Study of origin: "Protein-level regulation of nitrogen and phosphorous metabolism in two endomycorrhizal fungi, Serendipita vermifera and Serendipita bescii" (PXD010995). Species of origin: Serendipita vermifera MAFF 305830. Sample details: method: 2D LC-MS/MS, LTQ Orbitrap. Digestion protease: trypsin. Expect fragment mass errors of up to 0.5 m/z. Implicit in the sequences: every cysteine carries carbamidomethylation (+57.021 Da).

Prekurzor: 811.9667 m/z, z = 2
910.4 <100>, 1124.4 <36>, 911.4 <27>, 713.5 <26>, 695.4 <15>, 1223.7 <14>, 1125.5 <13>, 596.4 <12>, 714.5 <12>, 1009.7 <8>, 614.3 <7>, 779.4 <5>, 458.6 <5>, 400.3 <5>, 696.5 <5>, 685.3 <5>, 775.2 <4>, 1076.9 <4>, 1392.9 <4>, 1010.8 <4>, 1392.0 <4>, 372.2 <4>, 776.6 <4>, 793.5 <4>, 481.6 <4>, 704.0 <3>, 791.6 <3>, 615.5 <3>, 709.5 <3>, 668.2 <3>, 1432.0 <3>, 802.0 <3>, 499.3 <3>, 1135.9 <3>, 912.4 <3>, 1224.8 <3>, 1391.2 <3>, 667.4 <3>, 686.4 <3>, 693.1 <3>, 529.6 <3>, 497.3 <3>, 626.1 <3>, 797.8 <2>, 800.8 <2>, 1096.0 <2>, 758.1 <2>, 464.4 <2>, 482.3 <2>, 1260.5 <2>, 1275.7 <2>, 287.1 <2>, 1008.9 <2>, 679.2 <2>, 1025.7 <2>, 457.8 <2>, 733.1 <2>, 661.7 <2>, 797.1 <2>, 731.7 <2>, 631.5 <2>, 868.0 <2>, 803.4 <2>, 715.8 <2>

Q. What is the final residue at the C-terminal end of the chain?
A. Arginine [R].

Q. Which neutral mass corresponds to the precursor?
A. M = (m/z − 1.00728) × 2 = 1621.919 Da.

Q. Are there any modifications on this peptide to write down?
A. No reportable modification.

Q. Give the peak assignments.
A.
y5 529.6
y9 910.4
y10 1009.7
y11 1124.4
y12 1223.7
b4 400.3
b5 499.3
b6 614.3
b7 713.5
b14 1392.0
b5-NH3 482.3
b6-H2O 596.4
b7-H2O 695.4
b8-NH3 793.5
a4 372.2
a7 685.3
y9+i 911.4
y10+i 1010.8
y11+i 1125.5
y12+i 1224.8
b14+i 1392.9

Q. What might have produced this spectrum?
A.
1. TGQIVDVPVGQALLGR [almost certain]

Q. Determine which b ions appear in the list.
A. b4, b5, b6, b7 and b14.

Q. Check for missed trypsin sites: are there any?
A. The peptide contains none.